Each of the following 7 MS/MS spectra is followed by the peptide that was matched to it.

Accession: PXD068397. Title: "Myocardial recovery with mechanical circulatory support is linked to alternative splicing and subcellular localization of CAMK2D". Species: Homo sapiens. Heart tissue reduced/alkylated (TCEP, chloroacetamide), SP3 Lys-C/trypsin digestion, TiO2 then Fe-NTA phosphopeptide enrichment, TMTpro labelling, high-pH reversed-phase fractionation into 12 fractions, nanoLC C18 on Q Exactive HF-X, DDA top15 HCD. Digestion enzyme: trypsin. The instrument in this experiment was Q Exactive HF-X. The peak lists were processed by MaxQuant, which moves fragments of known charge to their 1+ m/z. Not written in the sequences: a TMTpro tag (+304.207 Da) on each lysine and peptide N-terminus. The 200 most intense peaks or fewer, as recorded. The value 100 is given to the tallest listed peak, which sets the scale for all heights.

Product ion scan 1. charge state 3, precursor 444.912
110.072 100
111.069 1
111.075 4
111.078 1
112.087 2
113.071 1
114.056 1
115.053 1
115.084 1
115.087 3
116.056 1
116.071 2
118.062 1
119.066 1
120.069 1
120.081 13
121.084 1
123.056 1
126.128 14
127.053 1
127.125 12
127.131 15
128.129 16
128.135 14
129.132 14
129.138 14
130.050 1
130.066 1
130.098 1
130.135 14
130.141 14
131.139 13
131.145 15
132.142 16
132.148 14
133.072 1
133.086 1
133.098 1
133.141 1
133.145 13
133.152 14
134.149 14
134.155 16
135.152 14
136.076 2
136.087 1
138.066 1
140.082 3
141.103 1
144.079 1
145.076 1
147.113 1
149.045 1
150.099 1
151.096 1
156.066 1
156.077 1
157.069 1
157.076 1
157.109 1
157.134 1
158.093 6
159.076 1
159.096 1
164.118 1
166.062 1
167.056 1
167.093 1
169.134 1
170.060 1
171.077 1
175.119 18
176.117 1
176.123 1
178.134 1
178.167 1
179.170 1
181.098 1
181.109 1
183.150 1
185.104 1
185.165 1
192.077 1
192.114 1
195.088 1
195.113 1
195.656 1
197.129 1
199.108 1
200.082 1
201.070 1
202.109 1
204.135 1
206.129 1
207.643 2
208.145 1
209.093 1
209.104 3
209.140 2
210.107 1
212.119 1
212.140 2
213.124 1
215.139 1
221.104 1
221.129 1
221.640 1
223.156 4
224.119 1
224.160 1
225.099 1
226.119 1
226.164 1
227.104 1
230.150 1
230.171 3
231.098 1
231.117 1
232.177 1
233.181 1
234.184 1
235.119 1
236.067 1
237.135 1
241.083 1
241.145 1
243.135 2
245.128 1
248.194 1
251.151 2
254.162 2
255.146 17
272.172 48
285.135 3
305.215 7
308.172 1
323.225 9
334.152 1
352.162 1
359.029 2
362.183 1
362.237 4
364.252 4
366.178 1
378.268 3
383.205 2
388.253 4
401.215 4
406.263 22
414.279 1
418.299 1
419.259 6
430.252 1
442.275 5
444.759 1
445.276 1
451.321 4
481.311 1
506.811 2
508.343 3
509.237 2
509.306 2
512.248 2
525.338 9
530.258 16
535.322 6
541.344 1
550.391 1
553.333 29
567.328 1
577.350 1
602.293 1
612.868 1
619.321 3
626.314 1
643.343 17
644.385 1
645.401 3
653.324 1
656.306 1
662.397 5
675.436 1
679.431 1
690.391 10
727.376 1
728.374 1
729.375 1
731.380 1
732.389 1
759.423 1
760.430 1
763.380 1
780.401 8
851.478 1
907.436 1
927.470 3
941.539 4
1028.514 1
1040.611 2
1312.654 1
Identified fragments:
- y1 +R, 175.119
- y2 +P, 272.172
- y3 +E, 401.215
- y4 +E, 530.258
- y5 +I, 643.343
- y6 +H, 780.401
- y7 +F, 927.470
- b1 +T, 406.263
- b2 +F, 553.333
- b3 +H, 690.391
- y1-H2O, 157.109
- y1-NH3, 158.093
- y2-H2O, 254.162
- y2-NH3, 255.146
- y3-H2O, 383.205
- y4-H2O, 512.248
- y5-NH3, 626.314
- y6-NH3, 763.380
- b2-H2O, 535.322
- a1, 378.268
- a2, 525.338
- a3, 662.397
- int(EP-CO), 199.108
- int(EP-H2O), 209.093
- int(IE-CO), 215.139
- int(HI-CO), 223.156
- int(EP), 227.104
- int(IE), 243.135
- int(HI), 251.151
- int(FH), 285.135
- int(HIEE), 509.237
- Imm-H, 110.072
- Imm-R-NH3, 112.087
- Imm-F, 120.081
- whole tag, 305.215
- reporter, 126.128
- reporter, 127.125
- reporter, 127.131
- reporter, 128.129
- reporter, 128.135
- reporter, 129.132
- reporter, 129.138
- reporter, 130.135
- reporter, 130.141
- reporter, 131.139
- reporter, 131.145
- reporter, 132.142
- reporter, 132.148
- reporter, 133.141
- reporter, 133.145
- reporter, 133.152
- reporter, 134.149
- reporter, 134.155
- reporter, 135.152
- Imm-H isotope, 111.075
- Imm-F isotope, 121.084
- y1-NH3 isotope, 159.096
- y1 isotope, 176.123
- int(HI-CO) isotope, 224.160
Interpretation: TFHIEEPR
Probability correct: 0.99
Mods: only the fixed ones | Share of listed intensity explained: 82% | Source protein: GPI-anchor transamidase component PIGT (PIGT, Q969N2) | Position in protein: 550-557

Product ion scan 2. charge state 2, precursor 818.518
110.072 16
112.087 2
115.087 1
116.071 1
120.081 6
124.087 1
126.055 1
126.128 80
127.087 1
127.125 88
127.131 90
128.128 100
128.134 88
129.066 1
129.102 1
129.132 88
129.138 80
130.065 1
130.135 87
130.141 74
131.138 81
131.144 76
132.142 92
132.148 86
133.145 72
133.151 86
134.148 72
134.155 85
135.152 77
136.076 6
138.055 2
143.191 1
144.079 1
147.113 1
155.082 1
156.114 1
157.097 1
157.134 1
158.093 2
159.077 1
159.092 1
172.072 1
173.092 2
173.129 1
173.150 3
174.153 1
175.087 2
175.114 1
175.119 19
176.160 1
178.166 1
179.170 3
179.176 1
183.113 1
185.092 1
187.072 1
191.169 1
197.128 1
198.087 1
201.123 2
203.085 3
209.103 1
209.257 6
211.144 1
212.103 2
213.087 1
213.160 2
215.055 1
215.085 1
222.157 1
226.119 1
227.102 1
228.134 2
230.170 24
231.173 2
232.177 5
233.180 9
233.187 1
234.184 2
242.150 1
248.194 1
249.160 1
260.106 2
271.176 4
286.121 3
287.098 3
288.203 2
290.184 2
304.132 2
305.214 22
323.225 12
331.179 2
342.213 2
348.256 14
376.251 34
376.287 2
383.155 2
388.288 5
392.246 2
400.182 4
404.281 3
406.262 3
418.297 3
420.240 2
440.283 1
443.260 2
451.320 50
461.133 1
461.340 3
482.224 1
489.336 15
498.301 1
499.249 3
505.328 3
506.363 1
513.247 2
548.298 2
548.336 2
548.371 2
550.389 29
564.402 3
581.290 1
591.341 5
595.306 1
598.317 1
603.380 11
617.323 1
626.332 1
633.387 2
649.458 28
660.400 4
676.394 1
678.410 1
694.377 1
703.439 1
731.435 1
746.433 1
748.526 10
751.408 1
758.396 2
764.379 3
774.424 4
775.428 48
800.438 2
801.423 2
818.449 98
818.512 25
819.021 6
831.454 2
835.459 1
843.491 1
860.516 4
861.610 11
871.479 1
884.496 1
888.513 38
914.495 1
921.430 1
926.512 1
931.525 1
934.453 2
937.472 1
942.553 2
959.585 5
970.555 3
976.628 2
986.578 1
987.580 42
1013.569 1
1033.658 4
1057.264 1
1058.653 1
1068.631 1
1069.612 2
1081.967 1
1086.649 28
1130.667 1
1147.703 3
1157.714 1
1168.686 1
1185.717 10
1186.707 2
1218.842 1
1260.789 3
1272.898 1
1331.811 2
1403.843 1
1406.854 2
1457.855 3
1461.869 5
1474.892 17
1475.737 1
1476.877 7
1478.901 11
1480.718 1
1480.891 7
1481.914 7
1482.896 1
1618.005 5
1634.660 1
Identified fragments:
- y1 +K, 451.320
- y2 +V, 550.389
- y3 +V, 649.458
- y4 +V, 748.526
- y5 +L, 861.610
- y7 +GD, 1033.658
- y8 +N, 1147.703
- y9 +L, 1260.789
- b1 +A, 376.251
- b2 +L, 489.336
- b3 +N, 603.380
- b4 +G, 660.400
- b5 +D, 775.428
- b6 +L, 888.513
- b7 +V, 987.580
- b8 +V, 1086.649
- b9 +V, 1185.717
- y8-NH3, 1130.667
- b5-NH3, 758.396
- b6-NH3, 871.479
- b7-NH3, 970.555
- b8-H2O, 1068.631
- b9-NH3, 1168.686
- a1, 348.256
- a2, 461.340
- a6, 860.516
- a7, 959.585
- a8, 1058.653
- int(NG-CO), 144.079
- int(NG), 172.072
- int(LV), 213.160
- int(LN), 228.134
- int(NGD), 287.098
- int(LNGD), 400.182
- whole tag, 305.214
- reporter, 126.128
- reporter, 127.125
- reporter, 127.131
- reporter, 128.128
- reporter, 128.134
- reporter, 129.132
- reporter, 129.138
- reporter, 130.135
- reporter, 130.141
- reporter, 131.138
- reporter, 131.144
- reporter, 132.142
- reporter, 132.148
- reporter, 133.145
- reporter, 133.151
- reporter, 134.148
- reporter, 134.155
- reporter, 135.152
Interpretation: ALNGDLVVVK
Probability correct: 0.99
Mods: only the fixed ones | Share of listed intensity explained: 80% | Source protein: DIS3-like exonuclease 2 (DIS3L2, Q8IYB7) | Position in protein: 105-114

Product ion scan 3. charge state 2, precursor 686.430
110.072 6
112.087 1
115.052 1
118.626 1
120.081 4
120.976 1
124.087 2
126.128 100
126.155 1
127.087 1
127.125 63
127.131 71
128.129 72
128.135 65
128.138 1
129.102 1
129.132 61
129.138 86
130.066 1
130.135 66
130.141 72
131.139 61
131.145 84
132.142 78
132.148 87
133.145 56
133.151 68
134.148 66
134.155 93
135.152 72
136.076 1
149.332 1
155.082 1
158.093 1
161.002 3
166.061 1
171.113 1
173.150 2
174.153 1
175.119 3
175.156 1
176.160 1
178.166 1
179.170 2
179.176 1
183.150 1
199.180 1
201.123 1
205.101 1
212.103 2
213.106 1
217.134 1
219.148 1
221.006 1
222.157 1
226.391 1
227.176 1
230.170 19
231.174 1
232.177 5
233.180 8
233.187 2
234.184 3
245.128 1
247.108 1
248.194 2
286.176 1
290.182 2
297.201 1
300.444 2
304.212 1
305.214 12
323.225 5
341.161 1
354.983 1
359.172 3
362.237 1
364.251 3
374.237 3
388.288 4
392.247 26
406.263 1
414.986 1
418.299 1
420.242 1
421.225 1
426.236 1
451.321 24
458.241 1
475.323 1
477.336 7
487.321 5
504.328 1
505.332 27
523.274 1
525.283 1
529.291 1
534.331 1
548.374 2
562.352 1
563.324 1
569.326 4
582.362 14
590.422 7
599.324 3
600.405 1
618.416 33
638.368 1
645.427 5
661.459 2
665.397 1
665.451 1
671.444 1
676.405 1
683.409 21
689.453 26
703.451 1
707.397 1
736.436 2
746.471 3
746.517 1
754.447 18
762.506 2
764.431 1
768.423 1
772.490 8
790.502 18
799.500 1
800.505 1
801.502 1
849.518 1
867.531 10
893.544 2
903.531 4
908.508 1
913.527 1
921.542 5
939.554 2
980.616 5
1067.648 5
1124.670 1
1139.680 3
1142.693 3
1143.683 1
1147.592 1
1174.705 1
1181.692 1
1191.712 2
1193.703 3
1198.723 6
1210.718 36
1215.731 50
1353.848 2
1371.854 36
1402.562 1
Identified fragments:
- y1 +K, 451.321
- y2 +M, 582.362
- y3 +T, 683.409
- y4 +A, 754.447
- y5 +L, 867.531
- y6 +L, 980.616
- b1 +S, 392.247
- b2 +L, 505.332
- b3 +L, 618.416
- b4 +A, 689.453
- b5 +T, 790.502
- b6 +M, 921.542
- y3-H2O, 665.397
- y4-H2O, 736.436
- y5-H2O, 849.518
- b2-H2O, 487.321
- b3-H2O, 600.405
- b4-H2O, 671.444
- b5-H2O, 772.490
- b6-H2O, 903.531
- a1, 364.251
- a2, 477.336
- a3, 590.422
- a4, 661.459
- a5, 762.506
- a6, 893.544
- p, 1371.854
- int(LL-CO), 199.180
- int(LL), 227.176
- int(LAT), 286.176
- whole tag, 305.214
- reporter, 126.128
- reporter, 127.125
- reporter, 127.131
- reporter, 128.129
- reporter, 128.135
- reporter, 128.138
- reporter, 129.132
- reporter, 129.138
- reporter, 130.135
- reporter, 130.141
- reporter, 131.139
- reporter, 131.145
- reporter, 132.142
- reporter, 132.148
- reporter, 133.145
- reporter, 133.151
- reporter, 134.148
- reporter, 134.155
- reporter, 135.152
Interpretation: SLLATMK
Probability correct: 0.99
Mods: only the fixed ones | Share of listed intensity explained: 86% | Source protein: Desmoplakin (DSP, P15924) | Position in protein: 823-829

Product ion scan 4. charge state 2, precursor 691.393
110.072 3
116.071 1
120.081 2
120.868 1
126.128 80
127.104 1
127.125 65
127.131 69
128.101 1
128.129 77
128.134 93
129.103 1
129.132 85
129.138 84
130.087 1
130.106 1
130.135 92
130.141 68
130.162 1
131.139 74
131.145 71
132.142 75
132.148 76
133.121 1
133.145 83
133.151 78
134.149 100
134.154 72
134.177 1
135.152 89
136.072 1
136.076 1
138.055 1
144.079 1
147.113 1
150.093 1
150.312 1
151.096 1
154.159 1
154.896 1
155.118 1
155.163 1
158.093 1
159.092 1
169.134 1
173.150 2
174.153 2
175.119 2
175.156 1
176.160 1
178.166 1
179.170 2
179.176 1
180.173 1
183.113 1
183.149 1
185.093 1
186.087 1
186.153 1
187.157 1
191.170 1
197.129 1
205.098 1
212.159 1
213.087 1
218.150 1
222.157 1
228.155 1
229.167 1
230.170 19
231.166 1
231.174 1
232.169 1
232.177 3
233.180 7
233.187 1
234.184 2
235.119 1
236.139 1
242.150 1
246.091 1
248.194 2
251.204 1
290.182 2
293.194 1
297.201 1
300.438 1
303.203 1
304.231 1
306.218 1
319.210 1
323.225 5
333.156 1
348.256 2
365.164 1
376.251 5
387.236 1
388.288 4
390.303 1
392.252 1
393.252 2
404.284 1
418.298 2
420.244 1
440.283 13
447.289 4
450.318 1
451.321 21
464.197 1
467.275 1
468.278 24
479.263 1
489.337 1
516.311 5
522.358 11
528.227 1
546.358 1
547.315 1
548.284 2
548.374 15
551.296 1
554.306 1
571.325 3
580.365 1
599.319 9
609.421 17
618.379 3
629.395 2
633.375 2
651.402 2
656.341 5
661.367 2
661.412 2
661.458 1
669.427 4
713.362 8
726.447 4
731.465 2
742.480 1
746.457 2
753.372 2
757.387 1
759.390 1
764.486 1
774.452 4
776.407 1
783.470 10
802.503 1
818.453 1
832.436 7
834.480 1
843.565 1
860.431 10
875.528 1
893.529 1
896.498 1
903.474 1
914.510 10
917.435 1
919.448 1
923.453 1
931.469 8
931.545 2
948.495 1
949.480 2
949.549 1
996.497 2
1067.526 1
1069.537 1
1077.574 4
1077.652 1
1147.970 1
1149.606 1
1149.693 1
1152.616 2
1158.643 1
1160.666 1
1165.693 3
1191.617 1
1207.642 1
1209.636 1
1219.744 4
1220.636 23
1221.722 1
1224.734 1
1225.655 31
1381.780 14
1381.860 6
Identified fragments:
- y1 +K, 451.321
- y2 +A, 522.358
- y3 +F, 669.427
- y4 +G, 726.447
- y5 +G, 783.470
- y6 +M, 914.510
- b1 +Y, 468.278
- b2 +M, 599.319
- b3 +G, 656.341
- b4 +G, 713.362
- b5 +F, 860.431
- b6 +A, 931.469
- a1, 440.283
- a2, 571.325
- a5, 832.436
- a6, 903.474
- p, 1381.780
- int(MGG), 246.091
- int(GGFA), 333.156
- Imm-F, 120.081
- Imm-Y, 136.076
- reporter, 126.128
- reporter, 127.125
- reporter, 127.131
- reporter, 128.129
- reporter, 128.134
- reporter, 129.132
- reporter, 129.138
- reporter, 130.135
- reporter, 130.141
- reporter, 131.139
- reporter, 131.145
- reporter, 132.142
- reporter, 132.148
- reporter, 133.145
- reporter, 133.151
- reporter, 134.149
- reporter, 134.154
- reporter, 135.152
Interpretation: YMGGFAK
Probability correct: 0.99
Mods: only the fixed ones | Share of listed intensity explained: 85% | Source protein: NADH dehydrogenase [ubiquinone] 1 beta subcomplex subunit 3 (NDUFB3, O43676) | Position in protein: 53-59

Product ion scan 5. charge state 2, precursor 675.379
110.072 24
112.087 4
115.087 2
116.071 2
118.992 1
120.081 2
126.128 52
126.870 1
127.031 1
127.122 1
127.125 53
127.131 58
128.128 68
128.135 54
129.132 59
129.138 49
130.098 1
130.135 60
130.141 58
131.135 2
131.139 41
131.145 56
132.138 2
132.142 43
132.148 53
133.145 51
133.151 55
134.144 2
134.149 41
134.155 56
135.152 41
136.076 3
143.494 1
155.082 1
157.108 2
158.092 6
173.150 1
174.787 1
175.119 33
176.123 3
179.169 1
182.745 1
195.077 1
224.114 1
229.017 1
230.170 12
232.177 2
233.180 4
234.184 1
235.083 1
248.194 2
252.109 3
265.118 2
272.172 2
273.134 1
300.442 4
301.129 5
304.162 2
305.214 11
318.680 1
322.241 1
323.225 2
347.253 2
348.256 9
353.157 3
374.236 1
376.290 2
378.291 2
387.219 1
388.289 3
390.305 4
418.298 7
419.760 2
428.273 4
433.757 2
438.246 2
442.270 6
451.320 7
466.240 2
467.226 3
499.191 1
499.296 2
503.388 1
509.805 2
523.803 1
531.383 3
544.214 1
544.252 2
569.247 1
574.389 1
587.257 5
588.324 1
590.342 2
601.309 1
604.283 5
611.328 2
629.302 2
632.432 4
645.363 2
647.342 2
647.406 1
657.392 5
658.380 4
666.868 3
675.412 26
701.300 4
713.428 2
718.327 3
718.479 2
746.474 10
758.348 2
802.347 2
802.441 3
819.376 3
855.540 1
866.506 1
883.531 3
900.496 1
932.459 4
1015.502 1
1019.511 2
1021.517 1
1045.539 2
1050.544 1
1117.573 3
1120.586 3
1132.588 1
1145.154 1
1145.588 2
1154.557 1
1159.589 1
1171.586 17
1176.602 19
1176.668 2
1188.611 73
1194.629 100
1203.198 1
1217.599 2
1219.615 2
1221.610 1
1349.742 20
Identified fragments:
- y1 +R, 175.119
- y2 +E, 304.162
- y3 +Y, 467.226
- y4 +H, 604.283
- y5 +N, 718.327
- y6 +T, 819.376
- y7 +L, 932.459
- b1 +L, 418.298
- b2 +L, 531.383
- b3 +T, 632.432
- b4 +N, 746.474
- b5 +H, 883.531
- b5(2+), 442.270
- b6(2+) +Y, 523.803
- b7(2+) +E, 588.324
- y1-H2O, 157.108
- y1-NH3, 158.092
- y4-NH3, 587.257
- y5-NH3, 701.300
- y6-NH3, 802.347
- b5-NH3, 866.506
- b5-NH3(2+), 433.757
- a1, 390.305
- a2, 503.388
- a4, 718.479
- a5, 855.540
- p-NH3(2+), 666.868
- p, 1349.742
- int(TNH), 353.157
- int(LTNH), 466.240
- int(NHYE), 544.214
- Imm-H, 110.072
- Imm-R-NH3, 112.087
- Imm-Y, 136.076
- whole tag, 305.214
- reporter, 126.128
- reporter, 127.122
- reporter, 127.125
- reporter, 127.131
- reporter, 128.128
- reporter, 128.135
- reporter, 129.132
- reporter, 129.138
- reporter, 130.135
- reporter, 130.141
- reporter, 131.135
- reporter, 131.139
- reporter, 131.145
- reporter, 132.138
- reporter, 132.142
- reporter, 132.148
- reporter, 133.145
- reporter, 133.151
- reporter, 134.144
- reporter, 134.149
- reporter, 134.155
- reporter, 135.152
- y1 isotope, 176.123
Interpretation: LLTNHYER
Probability correct: 0.99
Mods: only the fixed ones | Share of listed intensity explained: 74%

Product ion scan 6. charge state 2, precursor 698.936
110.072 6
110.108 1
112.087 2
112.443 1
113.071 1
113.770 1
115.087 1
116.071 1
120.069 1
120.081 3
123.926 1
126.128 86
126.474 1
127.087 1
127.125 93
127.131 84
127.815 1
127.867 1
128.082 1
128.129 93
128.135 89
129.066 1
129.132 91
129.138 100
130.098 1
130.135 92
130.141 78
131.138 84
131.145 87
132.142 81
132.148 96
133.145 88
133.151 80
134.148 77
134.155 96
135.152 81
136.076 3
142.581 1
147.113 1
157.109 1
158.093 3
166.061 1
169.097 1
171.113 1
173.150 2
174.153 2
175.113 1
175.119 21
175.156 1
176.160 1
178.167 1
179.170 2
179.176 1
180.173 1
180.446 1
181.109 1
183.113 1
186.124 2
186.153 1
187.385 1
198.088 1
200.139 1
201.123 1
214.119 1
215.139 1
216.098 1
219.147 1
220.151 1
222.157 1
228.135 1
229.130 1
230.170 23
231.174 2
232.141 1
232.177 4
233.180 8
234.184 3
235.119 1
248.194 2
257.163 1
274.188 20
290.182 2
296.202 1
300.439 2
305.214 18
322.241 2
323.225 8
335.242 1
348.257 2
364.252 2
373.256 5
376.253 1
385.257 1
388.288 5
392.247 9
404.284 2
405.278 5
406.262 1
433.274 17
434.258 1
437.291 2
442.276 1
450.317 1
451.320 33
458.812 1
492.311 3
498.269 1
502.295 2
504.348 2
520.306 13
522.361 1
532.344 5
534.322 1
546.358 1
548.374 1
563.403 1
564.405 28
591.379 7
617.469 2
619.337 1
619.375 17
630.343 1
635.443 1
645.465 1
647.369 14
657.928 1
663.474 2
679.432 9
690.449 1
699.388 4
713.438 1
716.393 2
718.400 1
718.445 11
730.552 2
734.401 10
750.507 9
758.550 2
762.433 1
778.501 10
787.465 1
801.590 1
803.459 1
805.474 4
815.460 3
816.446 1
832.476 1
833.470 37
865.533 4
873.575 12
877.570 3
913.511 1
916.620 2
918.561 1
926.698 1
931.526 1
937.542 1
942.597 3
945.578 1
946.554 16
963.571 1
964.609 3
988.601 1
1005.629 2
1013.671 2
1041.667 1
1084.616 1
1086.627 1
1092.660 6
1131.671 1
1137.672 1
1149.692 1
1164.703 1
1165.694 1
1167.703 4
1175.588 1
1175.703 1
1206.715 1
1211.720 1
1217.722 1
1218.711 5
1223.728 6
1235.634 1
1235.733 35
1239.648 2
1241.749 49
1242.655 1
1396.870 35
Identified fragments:
- y1 +K, 451.320
- y2 +L, 564.405
- y3 +D, 679.432
- y4 +V, 778.501
- y5 +V, 877.570
- y6 +Q, 1005.629
- b1 +S, 392.247
- b2 +Q, 520.306
- b3 +V, 619.375
- b4 +V, 718.445
- b5 +D, 833.470
- b6 +L, 946.554
- y6-NH3, 988.601
- b2-H2O, 502.295
- b5-H2O, 815.460
- b5-NH3, 816.446
- a1, 364.252
- a2, 492.311
- a3, 591.379
- a4, 690.449
- a5, 805.474
- a6, 918.561
- p, 1396.870
- whole tag, 305.214
- reporter, 126.128
- reporter, 127.125
- reporter, 127.131
- reporter, 128.129
- reporter, 128.135
- reporter, 129.132
- reporter, 129.138
- reporter, 130.135
- reporter, 130.141
- reporter, 131.138
- reporter, 131.145
- reporter, 132.142
- reporter, 132.148
- reporter, 133.145
- reporter, 133.151
- reporter, 134.148
- reporter, 134.155
- reporter, 135.152
Interpretation: SQVVDLK
Probability correct: 0.90
Mods: only the fixed ones | Share of listed intensity explained: 81% | Source protein: F-box only protein 44 (FBXO44, Q9H4M3) | Position in protein: 136-142
Likely also present: QVDSVLK (2+), giving b2 532.344, b3 647.369, y3 663.474, b4 734.401, y4 750.507, y5 865.533

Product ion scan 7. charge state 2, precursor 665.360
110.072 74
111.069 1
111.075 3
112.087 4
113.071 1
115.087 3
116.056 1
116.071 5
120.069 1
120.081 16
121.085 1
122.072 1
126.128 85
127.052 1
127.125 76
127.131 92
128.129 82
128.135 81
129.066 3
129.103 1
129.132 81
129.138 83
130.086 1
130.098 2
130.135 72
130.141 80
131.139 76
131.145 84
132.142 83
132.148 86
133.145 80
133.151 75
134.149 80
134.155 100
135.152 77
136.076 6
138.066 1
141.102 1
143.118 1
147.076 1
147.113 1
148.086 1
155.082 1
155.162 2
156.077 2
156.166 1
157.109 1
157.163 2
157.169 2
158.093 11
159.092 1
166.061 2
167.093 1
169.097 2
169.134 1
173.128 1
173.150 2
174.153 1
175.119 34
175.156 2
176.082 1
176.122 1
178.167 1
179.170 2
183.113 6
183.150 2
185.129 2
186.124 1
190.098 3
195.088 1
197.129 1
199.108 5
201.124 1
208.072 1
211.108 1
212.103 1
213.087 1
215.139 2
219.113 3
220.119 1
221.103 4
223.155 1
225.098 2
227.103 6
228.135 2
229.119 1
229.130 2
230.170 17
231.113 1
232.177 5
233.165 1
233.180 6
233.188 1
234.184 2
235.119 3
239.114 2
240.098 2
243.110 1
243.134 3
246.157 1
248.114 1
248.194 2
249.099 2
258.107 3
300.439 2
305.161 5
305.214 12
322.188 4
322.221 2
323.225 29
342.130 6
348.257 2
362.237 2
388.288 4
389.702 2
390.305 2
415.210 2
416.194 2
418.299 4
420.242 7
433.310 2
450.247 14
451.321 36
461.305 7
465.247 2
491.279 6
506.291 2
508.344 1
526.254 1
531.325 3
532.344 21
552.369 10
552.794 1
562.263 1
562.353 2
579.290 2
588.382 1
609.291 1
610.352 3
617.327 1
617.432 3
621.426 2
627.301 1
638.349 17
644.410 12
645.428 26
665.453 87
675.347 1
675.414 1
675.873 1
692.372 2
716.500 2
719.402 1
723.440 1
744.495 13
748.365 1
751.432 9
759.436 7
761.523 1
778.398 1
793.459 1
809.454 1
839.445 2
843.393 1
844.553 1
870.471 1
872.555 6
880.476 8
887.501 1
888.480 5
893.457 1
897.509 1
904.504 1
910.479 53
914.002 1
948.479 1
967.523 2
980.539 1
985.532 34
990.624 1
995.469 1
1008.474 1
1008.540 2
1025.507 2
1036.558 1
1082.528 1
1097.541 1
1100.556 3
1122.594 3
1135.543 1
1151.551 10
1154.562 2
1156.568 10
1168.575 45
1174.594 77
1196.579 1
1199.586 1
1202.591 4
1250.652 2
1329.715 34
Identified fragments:
- y1 +R, 175.119
- y2 +F, 322.188
- y3 +Q, 450.247
- y4 +E, 579.290
- y5 +L, 692.372
- y6 +F, 839.445
- y7 +A, 910.479
- b1 +D, 420.242
- b2 +A, 491.279
- b3 +F, 638.349
- b4 +L, 751.432
- b5 +E, 880.476
- b6 +Q, 1008.540
- y1-H2O, 157.109
- y1-NH3, 158.093
- y2-NH3, 305.161
- y4-NH3, 562.263
- y5-NH3, 675.347
- y7-NH3, 893.457
- a3, 610.352
- a4, 723.440
- a6, 980.539
- p, 1329.715
- Imm-R-NH3, 112.087
- Imm-F, 120.081
- whole tag, 305.214
- reporter, 126.128
- reporter, 127.125
- reporter, 127.131
- reporter, 128.129
- reporter, 128.135
- reporter, 129.132
- reporter, 129.138
- reporter, 130.135
- reporter, 130.141
- reporter, 131.139
- reporter, 131.145
- reporter, 132.142
- reporter, 132.148
- reporter, 133.145
- reporter, 133.151
- reporter, 134.149
- reporter, 134.155
- reporter, 135.152
- Imm-F isotope, 121.085
- y1 isotope, 176.122
Interpretation: DAFLEQFR
Probability correct: 0.99
Mods: only the fixed ones | Share of listed intensity explained: 69% | Source protein: Tubulin gamma-2 chain (TUBG2, Q9NRH3) | Position in protein: 402-409